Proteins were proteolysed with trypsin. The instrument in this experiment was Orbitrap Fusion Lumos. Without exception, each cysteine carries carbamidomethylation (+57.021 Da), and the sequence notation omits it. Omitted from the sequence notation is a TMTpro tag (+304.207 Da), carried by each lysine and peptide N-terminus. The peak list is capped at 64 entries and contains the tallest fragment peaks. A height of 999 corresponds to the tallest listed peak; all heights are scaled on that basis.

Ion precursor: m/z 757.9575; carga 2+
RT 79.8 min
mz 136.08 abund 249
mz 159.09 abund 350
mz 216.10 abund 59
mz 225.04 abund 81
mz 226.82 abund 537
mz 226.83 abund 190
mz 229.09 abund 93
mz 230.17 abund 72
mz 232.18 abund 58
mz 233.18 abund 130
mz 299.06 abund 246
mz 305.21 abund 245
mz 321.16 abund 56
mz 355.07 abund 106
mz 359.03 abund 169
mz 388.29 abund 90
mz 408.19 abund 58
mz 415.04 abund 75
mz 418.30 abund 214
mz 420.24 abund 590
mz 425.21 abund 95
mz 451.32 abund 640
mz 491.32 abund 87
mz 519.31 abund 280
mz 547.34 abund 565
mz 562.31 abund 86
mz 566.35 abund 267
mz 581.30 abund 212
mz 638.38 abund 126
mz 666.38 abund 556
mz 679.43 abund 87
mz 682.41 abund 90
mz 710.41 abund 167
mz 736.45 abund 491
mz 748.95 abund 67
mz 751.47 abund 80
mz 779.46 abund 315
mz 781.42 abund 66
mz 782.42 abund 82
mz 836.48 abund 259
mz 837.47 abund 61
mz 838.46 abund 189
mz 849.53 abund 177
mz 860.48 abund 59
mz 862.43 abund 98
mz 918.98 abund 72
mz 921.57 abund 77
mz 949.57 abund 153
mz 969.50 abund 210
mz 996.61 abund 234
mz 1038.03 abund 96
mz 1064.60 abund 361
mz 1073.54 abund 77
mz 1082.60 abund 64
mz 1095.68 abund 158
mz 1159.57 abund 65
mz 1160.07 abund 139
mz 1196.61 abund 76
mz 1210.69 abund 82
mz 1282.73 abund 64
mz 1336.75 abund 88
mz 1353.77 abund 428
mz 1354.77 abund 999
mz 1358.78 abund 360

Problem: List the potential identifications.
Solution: DVFLGLDK
Confidence in the match: very strong

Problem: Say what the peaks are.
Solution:
| m/z | ion |
|---|---|
| 305.21 | intact tag |
| 420.24 | b1 |
| 451.32 | y1 |
| 491.32 | a2 |
| 519.31 | b2 |
| 566.35 | y2 |
| 638.38 | a3 |
| 666.38 | b3 |
| 679.43 | y3 |
| 736.45 | y4 |
| 748.95 | p-H2O^2+ |
| 751.47 | a4 |
| 779.46 | b4 |
| 836.48 | b5 |
| 849.53 | y5 |
| 921.57 | a6 |
| 949.57 | b6 |
| 996.61 | y6 |
| 1064.60 | b7 |
| 1095.68 | y7 |
Probable second peptide in the scan: LEYQWTNNIGDAHTIGTRPDNGMLSLGVSYR/5 at m/z 757.38, with y3 425.21, b2 547.34, y5 581.30, b3 710.41, y7 781.42, b4 838.46, y11 1196.61